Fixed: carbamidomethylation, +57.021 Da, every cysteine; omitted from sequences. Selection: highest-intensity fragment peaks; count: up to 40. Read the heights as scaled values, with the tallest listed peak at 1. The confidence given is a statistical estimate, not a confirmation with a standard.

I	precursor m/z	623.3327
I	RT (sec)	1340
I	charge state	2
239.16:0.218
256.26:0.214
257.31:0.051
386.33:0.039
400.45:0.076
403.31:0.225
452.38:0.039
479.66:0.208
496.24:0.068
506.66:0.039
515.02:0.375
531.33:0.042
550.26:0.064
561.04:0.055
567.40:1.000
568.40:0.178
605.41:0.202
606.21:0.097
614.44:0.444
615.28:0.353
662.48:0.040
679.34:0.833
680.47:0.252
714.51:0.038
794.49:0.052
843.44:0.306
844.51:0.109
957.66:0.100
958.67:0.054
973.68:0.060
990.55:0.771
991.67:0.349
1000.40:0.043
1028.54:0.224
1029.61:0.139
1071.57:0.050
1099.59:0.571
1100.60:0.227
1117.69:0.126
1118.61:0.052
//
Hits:
1) VRPVDFENAAK (0.99)
Calculated mass: 1244.6513 Da; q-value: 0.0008; Precursor neutral mass: 1244.651 Da
Fragment annotation: 403.31 [y4+], 679.34 [y6+], 794.49 [y7+], 990.55 [y9+], 256.26 [b2+], 452.38 [b4+], 567.40 [b5+], 714.51 [b6+], 843.44 [b7+], 957.66 [b8+], 1028.54 [b9+], 515.02 [b9++], 1099.59 [b10+], 386.33 [y4-NH3+], 662.48 [y6-NH3+], 239.16 [b2-NH3+], 1071.57 [a10+], 614.44 [precursor-H2O++], 568.40 [b5+ isotope], 680.47 [y6+ isotope], 844.51 [b7+ isotope], 958.67 [b8+ isotope], 991.67 [y9+ isotope], 1029.61 [b9+ isotope], 1100.60 [b10+ isotope]

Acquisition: Recorded for this sample: organism: Glycine max. For digestion, trypsin was used. The instrument in this experiment was LTQ Orbitrap. Fragment masses are of low resolution, good to about 0.5 m/z.